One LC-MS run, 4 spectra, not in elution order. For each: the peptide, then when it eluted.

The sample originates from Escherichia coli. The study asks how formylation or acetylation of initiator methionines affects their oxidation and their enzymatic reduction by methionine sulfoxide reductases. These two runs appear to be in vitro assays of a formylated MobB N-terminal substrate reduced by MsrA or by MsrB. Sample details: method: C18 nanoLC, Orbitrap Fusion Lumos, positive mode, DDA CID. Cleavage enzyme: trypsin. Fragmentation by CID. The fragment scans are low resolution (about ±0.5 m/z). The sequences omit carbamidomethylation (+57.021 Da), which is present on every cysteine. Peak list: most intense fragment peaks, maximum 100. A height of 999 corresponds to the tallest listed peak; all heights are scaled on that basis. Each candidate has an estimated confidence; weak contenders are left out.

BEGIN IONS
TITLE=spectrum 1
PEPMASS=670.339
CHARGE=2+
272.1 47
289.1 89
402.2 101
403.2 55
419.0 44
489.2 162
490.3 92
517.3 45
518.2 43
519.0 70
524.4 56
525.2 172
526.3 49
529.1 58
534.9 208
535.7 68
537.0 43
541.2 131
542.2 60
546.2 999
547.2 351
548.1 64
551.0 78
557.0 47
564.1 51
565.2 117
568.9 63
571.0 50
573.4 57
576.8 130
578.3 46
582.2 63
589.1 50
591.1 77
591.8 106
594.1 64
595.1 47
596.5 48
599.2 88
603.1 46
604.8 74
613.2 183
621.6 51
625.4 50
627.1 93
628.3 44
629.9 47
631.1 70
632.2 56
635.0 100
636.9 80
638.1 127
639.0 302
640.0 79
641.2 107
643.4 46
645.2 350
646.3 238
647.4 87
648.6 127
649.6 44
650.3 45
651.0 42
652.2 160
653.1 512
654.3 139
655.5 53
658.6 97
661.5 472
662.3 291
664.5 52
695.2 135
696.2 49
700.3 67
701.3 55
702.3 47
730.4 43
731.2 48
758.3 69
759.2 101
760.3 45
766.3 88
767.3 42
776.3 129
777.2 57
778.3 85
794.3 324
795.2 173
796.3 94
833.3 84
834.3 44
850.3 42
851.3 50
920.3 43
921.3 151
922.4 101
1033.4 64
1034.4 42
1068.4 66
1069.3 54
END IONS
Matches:
#1 TGLM(+15.99)M(+31.99)LVGSINR, probability 0.90
Annotation:
546.2 → y5
661.5 → prec-H2O++
547.2 → y5 isotope
645.2 → y6
794.3 → b7
534.9 → y9++
795.2 → b7 isotope
489.2 → y4
921.3 → y8
695.2 → b6
776.3 → b7-H2O
922.4 → y8 isotope
402.2 → y3
289.1 → y2
766.3 → a7
833.3 → b8-H2O
758.3 → y7
1068.4 → y9
1033.4 → b10-H2O
529.1 → y5-NH3
777.2 → b7-H2O isotope
1069.3 → y9 isotope
564.1 → b5-H2O
851.3 → b8
696.2 → b6 isotope
834.3 → b8-H2O isotope
419.0 → b4
920.3 → b9-H2O
1034.4 → b10-H2O isotope
RT: 71.1 min

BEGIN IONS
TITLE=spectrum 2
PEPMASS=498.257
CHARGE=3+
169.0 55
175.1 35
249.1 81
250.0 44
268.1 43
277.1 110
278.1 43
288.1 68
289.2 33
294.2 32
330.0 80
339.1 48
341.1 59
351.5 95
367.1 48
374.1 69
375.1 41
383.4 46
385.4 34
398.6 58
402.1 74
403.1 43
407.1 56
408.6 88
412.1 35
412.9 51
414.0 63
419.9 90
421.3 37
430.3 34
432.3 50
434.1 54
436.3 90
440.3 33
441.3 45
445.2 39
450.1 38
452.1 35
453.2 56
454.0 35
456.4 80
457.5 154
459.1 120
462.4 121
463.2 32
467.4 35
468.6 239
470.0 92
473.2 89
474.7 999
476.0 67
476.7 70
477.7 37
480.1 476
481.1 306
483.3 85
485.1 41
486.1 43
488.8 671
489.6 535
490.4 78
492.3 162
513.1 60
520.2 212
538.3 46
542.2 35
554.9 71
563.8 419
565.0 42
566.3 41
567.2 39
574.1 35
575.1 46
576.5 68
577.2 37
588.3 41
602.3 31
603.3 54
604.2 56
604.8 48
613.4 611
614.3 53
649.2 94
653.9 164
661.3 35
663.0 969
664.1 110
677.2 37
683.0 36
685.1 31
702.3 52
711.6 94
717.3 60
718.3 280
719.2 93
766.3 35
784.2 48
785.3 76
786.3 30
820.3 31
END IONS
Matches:
#1 APVVTIM(+15.99)GH(+15.99)VDHGK, probability 0.85
Annotation:
474.7 → y13+++
663.0 → y12++
613.4 → y11++
563.8 → y10++
653.9 → y12-H2O++
492.3 → prec-H2O+++
711.6 → y13++
470.0 → b9++
341.1 → y3
169.0 → b2
367.1 → b4
268.1 → b3
RT: 31.5 min

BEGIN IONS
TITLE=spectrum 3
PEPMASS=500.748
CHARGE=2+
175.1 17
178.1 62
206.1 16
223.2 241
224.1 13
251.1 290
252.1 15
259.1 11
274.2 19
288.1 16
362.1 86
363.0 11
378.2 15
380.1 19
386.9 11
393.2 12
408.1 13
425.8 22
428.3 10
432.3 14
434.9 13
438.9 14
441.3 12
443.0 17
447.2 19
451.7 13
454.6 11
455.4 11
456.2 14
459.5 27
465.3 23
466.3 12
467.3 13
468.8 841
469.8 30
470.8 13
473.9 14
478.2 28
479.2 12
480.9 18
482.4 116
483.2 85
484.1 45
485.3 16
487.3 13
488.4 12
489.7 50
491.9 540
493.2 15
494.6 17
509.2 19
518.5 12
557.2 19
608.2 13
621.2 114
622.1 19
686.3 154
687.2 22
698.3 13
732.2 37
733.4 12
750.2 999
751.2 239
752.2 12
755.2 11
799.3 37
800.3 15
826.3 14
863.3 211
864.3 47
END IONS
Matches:
#1 HIEEVM(+15.99)AR, probability 0.99
Annotation:
750.2 → y6
491.9 → prec-H2O++
251.1 → b2
223.2 → a2
751.2 → y6 isotope
863.3 → y7
621.2 → y5
362.1 → b3-H2O
864.3 → y7 isotope
732.2 → y6-H2O
622.1 → y5 isotope
733.4 → y6-H2O isotope
363.0 → b3-H2O isotope
RT: 20.0 min

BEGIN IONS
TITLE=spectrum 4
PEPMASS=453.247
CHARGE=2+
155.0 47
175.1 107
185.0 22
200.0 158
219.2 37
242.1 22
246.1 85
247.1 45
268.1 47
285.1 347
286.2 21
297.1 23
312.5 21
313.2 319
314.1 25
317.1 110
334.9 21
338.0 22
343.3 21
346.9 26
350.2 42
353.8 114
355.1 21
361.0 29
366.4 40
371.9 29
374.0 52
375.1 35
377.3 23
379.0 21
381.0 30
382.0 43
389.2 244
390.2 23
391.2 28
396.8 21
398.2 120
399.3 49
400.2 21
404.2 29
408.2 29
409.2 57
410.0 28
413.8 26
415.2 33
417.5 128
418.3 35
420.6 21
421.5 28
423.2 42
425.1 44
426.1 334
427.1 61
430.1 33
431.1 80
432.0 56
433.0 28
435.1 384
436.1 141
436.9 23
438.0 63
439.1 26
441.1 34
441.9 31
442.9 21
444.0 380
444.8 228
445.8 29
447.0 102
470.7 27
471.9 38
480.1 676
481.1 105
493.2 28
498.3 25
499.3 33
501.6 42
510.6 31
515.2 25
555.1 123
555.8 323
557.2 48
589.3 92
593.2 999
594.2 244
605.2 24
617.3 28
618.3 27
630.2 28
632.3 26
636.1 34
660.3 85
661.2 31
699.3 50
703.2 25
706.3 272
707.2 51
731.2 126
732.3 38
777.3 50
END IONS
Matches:
#1 AGALIM(+31.99)AAR, probability 0.90
Annotation:
593.2 → y5
480.1 → y4
444.0 → prec-H2O++
426.1 → b5
313.2 → b4
706.3 → y6
389.2 → y7++
594.2 → y5 isotope
200.0 → b3
731.2 → b8
398.2 → a5
353.8 → y6++
317.1 → y3
175.1 → y1
481.1 → y4 isotope
589.3 → b6
660.3 → b7
246.1 → y2
427.1 → b5 isotope
707.2 → y6 isotope
732.3 → b8 isotope
661.2 → b7 isotope
408.2 → b5-H2O
RT: 36.5 min